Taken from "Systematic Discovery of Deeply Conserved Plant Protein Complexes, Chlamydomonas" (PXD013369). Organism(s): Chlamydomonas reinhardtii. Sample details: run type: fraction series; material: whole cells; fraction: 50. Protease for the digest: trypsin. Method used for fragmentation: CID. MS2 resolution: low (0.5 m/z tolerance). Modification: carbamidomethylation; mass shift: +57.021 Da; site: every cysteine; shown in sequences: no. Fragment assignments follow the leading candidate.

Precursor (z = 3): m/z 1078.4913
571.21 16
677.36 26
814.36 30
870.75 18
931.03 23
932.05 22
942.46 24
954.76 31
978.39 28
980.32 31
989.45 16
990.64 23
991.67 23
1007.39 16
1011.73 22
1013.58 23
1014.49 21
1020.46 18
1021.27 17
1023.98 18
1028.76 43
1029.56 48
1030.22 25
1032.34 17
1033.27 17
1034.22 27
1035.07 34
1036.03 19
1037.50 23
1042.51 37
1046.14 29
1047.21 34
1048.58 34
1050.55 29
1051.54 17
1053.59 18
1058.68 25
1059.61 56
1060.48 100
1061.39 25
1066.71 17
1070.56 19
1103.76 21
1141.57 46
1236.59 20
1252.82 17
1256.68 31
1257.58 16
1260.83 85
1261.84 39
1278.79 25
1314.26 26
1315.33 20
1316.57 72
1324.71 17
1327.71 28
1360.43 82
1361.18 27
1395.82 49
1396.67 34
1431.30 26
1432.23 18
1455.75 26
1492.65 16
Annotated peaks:
ion	m/z
y(7)+	677.36
y(8)+ +H	814.36
y(9)+ +Q	942.46
y(10)+ +A	1013.58
y(11)+ +G	1070.56
y(12)+ +A	1141.57
y(13)+ +D	1256.68
y(14)+ +A	1327.71
y(15)+ +Q	1455.75
y(21)++	1035.07
y(22)++ +H	1103.76
y(25)++ +GQE	1260.83
y(26)++ +Q	1324.71
y(27)++ +A	1360.43
y(28)++ +A	1395.82
y(28)+++	931.03
y(29)++ +A	1431.30
y(29)+++	954.76
y(30)+++ +A	978.39
y(33)+++ +GGE	1059.61
b(16)+	1492.65
b(27)++	1278.79
b(28)++ +A	1314.26
b(33)+++	1020.46
b(22)-H2O++	1037.50
y(13)+ 13C	1257.58
Possible peptides: {"GGGEAAAAQGQEHAQEGEVQADAGAQHATAGTTR via the M+1 peak": "90%"}
Molecular formula: C128H202N46O53; Backbone bonds with an ion: 21 of 33